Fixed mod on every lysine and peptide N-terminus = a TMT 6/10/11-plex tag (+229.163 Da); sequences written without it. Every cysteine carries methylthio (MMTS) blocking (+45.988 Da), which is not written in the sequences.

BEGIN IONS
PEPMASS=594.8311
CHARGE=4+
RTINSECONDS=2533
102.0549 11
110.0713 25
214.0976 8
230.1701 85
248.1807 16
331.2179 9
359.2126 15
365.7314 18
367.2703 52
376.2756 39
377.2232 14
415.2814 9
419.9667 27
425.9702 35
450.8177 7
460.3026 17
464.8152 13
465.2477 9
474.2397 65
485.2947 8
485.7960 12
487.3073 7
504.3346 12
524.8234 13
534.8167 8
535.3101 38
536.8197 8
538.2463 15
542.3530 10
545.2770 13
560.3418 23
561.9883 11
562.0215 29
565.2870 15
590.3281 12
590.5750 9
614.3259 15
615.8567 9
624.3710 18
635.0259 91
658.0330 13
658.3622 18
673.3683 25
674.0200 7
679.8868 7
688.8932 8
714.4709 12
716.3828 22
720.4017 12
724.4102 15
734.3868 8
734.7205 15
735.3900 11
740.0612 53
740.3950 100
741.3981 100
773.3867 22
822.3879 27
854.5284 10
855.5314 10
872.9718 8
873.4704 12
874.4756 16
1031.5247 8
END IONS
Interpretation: EN(deam)AIDRAEQAEADKK 50%; alternatively EN(deam)ALDRAEQAEADKK 50%
The I/L forms fit the peaks equally well.
Neutral mass: 2375.295 Da
Peak assignments (first sequence):
m/z 102.0549: imm E
m/z 230.1701: whole tag
m/z 331.2179: a1
m/z 359.2126: b1
m/z 367.2703: y2^2
m/z 376.2756: y1
m/z 460.3026: y4^2
m/z 465.2477: b6^2
m/z 474.2397: b2
m/z 524.8234: y5^2
m/z 535.3101: y10^3
m/z 545.2770: b3
m/z 560.3418: y6^2
m/z 565.2870: b8^2
m/z 590.3281: precursor-18^4
m/z 590.5750: precursor-17^4
m/z 615.8567: y7-17^2
m/z 624.3710: y7^2
m/z 635.0259: y13^3
m/z 658.3622: b4
m/z 673.3683: y14^3
m/z 679.8868: y8-18^2
m/z 688.8932: y8^2
m/z 724.4102: y9^2
m/z 773.3867: b5
m/z 822.3879: b13^2

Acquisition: Sample from Mus musculus. The study asks how the natural compound Corylin delays aging in mice, using proteome, phosphoproteome and lysine acetylome profiling of quadriceps, kidney and liver from male and female mice. Young, aged, and aged Corylin-treated mice are compared, with samples multiplexed by TMT 10-plex labeling alongside a pooled reference channel. These runs are the phosphoproteome part. Conditions of this sample: strain: C57BL/6J; material: quadriceps muscle; extract: TiO2 phosphopeptide enrichment (acetyl-lysine flow-through); sex: male; mixed groups: young, aged, aged + Corylin, pooled reference. Protease used: trypsin. MS used: Orbitrap Fusion Lumos.